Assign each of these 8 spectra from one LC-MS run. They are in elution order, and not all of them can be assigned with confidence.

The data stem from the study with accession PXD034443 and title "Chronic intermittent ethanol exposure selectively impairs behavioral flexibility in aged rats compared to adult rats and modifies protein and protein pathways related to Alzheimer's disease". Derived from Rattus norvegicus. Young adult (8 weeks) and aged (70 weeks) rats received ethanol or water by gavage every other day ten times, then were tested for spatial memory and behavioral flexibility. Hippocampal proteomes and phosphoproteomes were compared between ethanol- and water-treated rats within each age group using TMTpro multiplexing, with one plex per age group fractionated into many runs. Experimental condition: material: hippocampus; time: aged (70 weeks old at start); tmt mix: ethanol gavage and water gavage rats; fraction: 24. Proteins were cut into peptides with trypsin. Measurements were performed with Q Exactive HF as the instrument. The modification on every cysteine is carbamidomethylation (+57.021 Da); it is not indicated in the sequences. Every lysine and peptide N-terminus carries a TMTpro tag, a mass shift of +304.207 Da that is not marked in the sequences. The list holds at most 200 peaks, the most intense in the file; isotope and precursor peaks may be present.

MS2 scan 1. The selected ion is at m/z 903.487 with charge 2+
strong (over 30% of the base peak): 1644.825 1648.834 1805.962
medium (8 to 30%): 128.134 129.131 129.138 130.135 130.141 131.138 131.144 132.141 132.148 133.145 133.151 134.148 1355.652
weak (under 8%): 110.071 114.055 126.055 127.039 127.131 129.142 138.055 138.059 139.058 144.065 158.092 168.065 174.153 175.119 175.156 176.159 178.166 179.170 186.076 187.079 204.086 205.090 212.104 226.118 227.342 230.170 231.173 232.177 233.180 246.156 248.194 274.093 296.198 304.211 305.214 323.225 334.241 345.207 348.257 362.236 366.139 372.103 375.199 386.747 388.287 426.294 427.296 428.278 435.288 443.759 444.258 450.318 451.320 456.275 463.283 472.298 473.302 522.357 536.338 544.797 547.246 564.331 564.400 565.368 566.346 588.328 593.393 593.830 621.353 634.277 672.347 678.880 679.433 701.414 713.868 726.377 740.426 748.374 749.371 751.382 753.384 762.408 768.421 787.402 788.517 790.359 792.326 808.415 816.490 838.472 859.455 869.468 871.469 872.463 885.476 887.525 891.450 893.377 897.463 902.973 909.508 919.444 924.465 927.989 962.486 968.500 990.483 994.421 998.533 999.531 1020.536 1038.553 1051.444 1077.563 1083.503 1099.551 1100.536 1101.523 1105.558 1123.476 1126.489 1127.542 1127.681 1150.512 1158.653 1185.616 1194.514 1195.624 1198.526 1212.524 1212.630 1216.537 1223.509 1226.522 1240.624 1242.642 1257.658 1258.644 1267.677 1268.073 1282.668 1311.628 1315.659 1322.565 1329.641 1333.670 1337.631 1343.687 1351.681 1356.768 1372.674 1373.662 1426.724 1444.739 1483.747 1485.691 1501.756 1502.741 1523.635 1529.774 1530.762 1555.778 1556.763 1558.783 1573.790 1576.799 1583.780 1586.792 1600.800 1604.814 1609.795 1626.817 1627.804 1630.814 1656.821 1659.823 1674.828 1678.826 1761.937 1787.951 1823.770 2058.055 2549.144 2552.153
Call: unknown

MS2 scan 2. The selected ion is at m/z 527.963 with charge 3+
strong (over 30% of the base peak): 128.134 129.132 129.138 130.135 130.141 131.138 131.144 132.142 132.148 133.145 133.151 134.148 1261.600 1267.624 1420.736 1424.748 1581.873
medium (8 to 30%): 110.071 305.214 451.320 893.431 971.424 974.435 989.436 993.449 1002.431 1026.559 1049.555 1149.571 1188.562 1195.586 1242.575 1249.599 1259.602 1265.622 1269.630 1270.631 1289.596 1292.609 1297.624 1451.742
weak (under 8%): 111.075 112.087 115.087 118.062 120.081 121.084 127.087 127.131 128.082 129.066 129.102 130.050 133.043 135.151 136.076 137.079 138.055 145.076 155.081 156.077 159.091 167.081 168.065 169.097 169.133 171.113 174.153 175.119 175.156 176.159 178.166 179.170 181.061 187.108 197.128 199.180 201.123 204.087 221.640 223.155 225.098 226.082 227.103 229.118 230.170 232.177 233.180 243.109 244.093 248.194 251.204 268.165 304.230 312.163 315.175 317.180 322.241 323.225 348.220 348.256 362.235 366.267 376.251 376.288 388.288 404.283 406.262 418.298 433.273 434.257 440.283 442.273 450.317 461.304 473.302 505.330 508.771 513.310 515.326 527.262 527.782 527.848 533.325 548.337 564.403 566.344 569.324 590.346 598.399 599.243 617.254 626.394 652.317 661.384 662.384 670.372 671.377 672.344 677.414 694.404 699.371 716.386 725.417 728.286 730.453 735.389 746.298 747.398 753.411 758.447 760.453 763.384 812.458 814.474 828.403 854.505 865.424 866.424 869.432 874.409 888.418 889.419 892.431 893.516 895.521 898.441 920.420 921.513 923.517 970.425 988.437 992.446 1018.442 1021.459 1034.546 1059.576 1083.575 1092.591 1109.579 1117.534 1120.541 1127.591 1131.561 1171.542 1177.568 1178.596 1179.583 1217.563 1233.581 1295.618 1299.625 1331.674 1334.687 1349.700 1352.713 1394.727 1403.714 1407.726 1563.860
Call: VEGYIQDK + a sodium ion in place of a proton (+21.982 Da) (site open)
Reliability: 40%
Labelled peaks:
451.320,y1
716.386,y3
1049.555,y6
1178.596,y7
404.283,b1
533.325,b2
590.346,b3
753.411,b4
1131.561,b7
376.288,a1
505.330,a2
725.417,a4
1581.873,parent
136.076,imm. Y
305.214,tag ion
127.131,tag reporter
128.134,tag reporter
129.132,tag reporter
129.138,tag reporter
130.135,tag reporter
130.141,tag reporter
131.138,tag reporter
131.144,tag reporter
132.142,tag reporter
132.148,tag reporter
133.145,tag reporter
133.151,tag reporter
134.148,tag reporter
135.151,tag reporter
137.079,imm. Y iso1

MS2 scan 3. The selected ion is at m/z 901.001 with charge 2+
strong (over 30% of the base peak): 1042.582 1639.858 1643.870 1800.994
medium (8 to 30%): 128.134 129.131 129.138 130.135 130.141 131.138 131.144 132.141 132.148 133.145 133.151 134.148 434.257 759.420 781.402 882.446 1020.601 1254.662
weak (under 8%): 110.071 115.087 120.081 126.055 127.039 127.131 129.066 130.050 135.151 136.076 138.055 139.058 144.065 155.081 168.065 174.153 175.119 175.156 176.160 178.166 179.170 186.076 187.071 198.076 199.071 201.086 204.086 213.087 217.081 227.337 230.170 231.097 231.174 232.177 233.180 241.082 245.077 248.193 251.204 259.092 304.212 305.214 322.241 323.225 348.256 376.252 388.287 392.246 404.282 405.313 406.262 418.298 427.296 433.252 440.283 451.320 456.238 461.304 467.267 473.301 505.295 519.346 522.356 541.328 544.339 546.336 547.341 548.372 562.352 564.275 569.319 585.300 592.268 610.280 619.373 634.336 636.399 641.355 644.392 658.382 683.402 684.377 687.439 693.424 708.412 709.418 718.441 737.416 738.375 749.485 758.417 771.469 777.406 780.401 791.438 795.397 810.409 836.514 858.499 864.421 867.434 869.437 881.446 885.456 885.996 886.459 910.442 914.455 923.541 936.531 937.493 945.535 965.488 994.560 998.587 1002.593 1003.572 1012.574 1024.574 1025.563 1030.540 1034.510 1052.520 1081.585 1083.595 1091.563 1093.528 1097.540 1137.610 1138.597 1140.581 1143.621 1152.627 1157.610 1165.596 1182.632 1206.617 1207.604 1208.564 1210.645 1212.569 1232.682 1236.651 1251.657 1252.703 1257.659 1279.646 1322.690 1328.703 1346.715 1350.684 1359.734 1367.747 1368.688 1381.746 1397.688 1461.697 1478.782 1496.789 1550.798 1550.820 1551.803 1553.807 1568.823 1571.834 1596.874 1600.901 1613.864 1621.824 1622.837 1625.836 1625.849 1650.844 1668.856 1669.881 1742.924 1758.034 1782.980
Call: EIPDPSSINAK and a sodium ion in place of a proton (+21.982 Da), position not fixed by the fragments
Reliability: 90%
Taxon: Rattus norvegicus
Labelled peaks:
451.320,y1
522.356,y2
636.399,y3
749.485,y4
836.514,y5
923.541,y6
1020.601,y7
1157.610,y8
1254.662,y9
1367.747,y10
684.377,y10(2+)
434.257,b1
547.341,b2
644.392,b3
781.402,b4
965.488,b6
1052.520,b7
1165.596,b8
1279.646,b9
1350.684,b10
619.373,y3-NH3
1002.593,y7-H2O
1003.572,y7-NH3
1140.581,y8-NH3
1236.651,y9-H2O
1034.510,b7-H2O
406.262,a1
519.346,a2
937.493,a6
1137.610,a8
1251.657,a9
1322.690,a10
1800.994,parent
305.214,tag ion
127.131,tag reporter
128.134,tag reporter
129.131,tag reporter
129.138,tag reporter
130.135,tag reporter
130.141,tag reporter
131.138,tag reporter
131.144,tag reporter
132.141,tag reporter
132.148,tag reporter
133.145,tag reporter
133.151,tag reporter
134.148,tag reporter
135.151,tag reporter

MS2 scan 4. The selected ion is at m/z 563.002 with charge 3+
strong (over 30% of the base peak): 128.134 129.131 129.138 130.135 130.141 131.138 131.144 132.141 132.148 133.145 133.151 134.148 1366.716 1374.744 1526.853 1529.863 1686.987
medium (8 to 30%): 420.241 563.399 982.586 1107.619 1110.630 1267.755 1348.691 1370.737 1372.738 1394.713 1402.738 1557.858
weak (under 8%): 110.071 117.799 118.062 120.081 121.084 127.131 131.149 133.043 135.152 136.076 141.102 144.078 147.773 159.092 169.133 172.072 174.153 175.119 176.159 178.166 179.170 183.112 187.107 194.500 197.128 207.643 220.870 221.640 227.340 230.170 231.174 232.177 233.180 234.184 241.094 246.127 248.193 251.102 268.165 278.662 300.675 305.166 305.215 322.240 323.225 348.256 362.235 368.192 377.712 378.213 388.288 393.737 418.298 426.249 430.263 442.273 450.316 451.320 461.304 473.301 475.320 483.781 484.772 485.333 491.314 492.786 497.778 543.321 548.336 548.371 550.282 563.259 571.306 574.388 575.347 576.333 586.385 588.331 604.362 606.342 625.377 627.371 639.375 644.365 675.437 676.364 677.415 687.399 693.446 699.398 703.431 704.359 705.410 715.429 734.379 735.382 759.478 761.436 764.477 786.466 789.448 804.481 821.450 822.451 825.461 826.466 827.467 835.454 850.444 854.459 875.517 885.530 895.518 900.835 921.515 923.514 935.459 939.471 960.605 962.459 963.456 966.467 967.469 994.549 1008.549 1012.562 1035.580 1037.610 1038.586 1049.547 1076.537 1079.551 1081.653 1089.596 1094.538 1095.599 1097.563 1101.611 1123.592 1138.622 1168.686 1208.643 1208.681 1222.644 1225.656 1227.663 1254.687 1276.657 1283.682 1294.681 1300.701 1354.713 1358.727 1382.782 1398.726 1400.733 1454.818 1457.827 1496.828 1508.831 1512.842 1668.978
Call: DVSVPVAEIK with a sodium ion in place of a proton (+21.982 Da) (unlocalised)
Reliability: 40%
Labelled peaks:
451.320,y1
715.429,y3
786.466,y4
393.737,y4(2+)
885.530,y5
982.586,y6
1081.653,y7
1168.686,y8
1267.755,y9
420.241,b1
606.342,b3
705.410,b4
1123.592,b8
576.333,y8-NH3(2+)
625.377,y9-H2O(2+)
588.331,b3-H2O
687.399,b4-H2O
491.314,a2
677.415,a4
1095.599,a8
1686.987,parent
305.215,tag ion
127.131,tag reporter
128.134,tag reporter
129.131,tag reporter
129.138,tag reporter
130.135,tag reporter
130.141,tag reporter
131.138,tag reporter
131.144,tag reporter
131.149,tag reporter
132.141,tag reporter
132.148,tag reporter
133.145,tag reporter
133.151,tag reporter
134.148,tag reporter
135.152,tag reporter

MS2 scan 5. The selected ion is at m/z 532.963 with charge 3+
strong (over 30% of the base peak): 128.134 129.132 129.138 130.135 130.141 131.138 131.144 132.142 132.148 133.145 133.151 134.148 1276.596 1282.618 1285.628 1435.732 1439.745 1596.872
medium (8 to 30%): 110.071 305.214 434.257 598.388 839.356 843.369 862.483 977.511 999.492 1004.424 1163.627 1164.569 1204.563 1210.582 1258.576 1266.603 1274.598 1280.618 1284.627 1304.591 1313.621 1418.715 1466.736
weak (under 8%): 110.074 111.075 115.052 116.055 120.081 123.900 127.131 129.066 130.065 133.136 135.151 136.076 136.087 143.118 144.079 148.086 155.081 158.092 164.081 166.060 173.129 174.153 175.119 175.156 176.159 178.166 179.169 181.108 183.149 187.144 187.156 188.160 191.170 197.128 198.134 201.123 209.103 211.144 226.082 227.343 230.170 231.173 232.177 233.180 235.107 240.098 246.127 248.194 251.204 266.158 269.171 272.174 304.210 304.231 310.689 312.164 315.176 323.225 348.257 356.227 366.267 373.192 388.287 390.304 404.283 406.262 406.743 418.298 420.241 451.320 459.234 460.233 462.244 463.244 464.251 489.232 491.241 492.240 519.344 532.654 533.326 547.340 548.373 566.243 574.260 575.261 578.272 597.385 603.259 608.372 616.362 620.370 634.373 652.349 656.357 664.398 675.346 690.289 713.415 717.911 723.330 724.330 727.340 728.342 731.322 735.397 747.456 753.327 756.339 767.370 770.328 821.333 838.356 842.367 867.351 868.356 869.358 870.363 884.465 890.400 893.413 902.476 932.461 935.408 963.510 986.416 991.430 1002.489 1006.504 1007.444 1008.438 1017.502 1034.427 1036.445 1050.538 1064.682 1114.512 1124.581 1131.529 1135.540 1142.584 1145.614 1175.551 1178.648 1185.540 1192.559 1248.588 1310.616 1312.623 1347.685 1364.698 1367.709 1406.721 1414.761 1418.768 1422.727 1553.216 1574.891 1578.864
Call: ELSLDDFK, carrying a sodium ion in place of a proton (+21.982 Da) at an undetermined site
Reliability: 40%
Labelled peaks:
451.320,y1
598.388,y2
713.415,y3
963.510,y5
1050.538,y6
1163.627,y7
434.257,b1
547.340,b2
634.373,b3
747.456,b4
884.465,b5
999.492,b6
1145.614,y7-H2O
616.362,b3-H2O
406.262,a1
519.344,a2
1596.872,parent
120.081,imm. F
305.214,tag ion
127.131,tag reporter
128.134,tag reporter
129.132,tag reporter
129.138,tag reporter
130.135,tag reporter
130.141,tag reporter
131.138,tag reporter
131.144,tag reporter
132.142,tag reporter
132.148,tag reporter
133.136,tag reporter
133.145,tag reporter
133.151,tag reporter
134.148,tag reporter
135.151,tag reporter

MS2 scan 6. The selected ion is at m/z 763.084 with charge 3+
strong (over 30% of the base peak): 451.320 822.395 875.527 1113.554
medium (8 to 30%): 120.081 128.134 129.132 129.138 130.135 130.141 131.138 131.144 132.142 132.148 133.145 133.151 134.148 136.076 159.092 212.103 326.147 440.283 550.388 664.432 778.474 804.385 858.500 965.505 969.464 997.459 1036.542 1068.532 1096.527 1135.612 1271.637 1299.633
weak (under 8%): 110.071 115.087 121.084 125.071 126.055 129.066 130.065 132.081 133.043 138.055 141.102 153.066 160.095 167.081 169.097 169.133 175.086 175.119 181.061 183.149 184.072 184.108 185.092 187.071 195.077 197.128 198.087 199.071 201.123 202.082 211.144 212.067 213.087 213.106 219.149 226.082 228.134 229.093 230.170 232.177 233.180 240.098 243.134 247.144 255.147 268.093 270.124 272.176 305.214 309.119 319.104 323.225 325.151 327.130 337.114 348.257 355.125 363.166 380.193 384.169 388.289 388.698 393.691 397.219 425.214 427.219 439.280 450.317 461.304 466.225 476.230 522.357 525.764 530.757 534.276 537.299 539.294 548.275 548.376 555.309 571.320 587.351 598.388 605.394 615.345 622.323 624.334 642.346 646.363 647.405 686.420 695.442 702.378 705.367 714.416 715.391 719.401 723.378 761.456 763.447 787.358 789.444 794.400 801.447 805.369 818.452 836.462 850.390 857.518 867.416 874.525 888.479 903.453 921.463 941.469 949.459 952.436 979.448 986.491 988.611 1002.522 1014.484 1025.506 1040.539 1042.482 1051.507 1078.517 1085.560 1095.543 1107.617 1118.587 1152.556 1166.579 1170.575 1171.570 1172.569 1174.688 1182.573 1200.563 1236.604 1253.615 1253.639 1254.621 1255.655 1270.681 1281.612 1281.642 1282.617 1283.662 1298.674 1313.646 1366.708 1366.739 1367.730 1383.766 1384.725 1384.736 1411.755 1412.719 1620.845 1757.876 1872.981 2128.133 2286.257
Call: NS[Dehydrated]SYFVEWIPNNVK
Reliability: 30%
Runners-up: NSS[Dehydrated]YFVEWIPNNVK, probability 30%; NSSYFVE[Dehydrated]WIPNNVK, probability 30%
Too few site-determining ions to place the modification firmly.
Labelled peaks (top candidate):
451.320,y1
550.388,y2
664.432,y3
778.474,y4
875.527,y5
988.611,y6
1174.688,y7
1113.554,b7
1299.633,b8
1412.719,b9
647.405,y3-NH3
858.500,y5-NH3
1095.543,b7-H2O
1096.527,b7-NH3
1281.612,b8-H2O
1085.560,a7
1271.637,a8
1384.725,a9
183.149,int. IP-CO
184.108,int. PN-CO
211.144,int. IP
212.103,int. PN
219.149,int. FV-CO
229.093,int. NN
247.144,int. FV
326.147,int. PNN
425.214,int. PNNV
120.081,imm. F
136.076,imm. Y
159.092,imm. W
305.214,tag ion
128.134,tag reporter
129.132,tag reporter
129.138,tag reporter
130.135,tag reporter
130.141,tag reporter
131.138,tag reporter
131.144,tag reporter
132.142,tag reporter
132.148,tag reporter
133.145,tag reporter
133.151,tag reporter
134.148,tag reporter
121.084,imm. F iso1
160.095,imm. W iso1
213.106,int. PN iso1
1282.617,b8-H2O iso1

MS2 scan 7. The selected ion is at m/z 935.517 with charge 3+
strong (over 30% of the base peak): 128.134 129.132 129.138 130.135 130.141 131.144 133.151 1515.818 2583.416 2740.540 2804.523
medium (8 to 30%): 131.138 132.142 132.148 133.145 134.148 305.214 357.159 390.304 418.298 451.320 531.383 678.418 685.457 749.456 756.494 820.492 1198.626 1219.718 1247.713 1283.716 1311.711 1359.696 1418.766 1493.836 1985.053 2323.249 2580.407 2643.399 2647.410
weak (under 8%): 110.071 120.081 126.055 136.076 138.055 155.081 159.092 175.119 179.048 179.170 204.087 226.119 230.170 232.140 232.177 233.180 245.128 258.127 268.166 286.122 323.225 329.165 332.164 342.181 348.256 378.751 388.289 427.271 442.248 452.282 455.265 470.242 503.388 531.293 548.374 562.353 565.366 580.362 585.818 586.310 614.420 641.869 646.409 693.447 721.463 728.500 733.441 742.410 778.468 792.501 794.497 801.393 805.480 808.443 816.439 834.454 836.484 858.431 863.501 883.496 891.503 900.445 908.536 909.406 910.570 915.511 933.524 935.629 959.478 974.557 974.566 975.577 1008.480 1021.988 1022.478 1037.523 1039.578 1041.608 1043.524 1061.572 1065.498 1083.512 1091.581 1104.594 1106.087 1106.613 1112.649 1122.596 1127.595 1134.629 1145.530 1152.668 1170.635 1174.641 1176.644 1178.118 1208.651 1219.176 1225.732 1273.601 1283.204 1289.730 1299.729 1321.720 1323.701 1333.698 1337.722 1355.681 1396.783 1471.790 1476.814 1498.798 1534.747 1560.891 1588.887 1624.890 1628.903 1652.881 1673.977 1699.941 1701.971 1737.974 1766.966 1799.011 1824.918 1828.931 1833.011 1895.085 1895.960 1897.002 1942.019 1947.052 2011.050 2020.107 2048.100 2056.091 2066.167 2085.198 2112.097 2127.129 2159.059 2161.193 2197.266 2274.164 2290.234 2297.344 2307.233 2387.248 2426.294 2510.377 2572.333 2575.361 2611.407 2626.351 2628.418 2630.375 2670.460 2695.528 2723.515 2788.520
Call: none found

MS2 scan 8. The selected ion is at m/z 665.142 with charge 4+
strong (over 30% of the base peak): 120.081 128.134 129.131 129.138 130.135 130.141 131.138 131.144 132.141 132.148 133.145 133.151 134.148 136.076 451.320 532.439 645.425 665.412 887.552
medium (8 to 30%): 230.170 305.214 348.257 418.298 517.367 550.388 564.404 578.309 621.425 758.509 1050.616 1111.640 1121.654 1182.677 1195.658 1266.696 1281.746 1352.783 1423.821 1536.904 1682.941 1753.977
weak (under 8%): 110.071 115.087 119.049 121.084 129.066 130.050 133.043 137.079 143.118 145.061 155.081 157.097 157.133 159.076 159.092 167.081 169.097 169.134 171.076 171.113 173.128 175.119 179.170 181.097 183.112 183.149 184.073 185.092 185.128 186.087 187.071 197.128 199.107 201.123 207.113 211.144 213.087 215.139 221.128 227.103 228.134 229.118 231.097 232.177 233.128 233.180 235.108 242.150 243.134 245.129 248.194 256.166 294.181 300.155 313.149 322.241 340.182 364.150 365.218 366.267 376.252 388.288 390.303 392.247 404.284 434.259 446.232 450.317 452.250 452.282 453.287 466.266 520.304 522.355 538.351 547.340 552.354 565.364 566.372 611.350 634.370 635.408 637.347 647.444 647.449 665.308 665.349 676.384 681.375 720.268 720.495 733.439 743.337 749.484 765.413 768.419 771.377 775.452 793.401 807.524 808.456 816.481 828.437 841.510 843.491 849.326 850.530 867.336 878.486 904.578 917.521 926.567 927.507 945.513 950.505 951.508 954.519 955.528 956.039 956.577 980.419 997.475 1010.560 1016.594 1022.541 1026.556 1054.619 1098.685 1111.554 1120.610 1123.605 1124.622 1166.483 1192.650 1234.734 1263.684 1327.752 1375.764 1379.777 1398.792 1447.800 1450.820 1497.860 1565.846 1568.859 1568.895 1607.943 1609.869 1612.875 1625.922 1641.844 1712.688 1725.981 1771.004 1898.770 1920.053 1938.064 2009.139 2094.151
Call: no confident match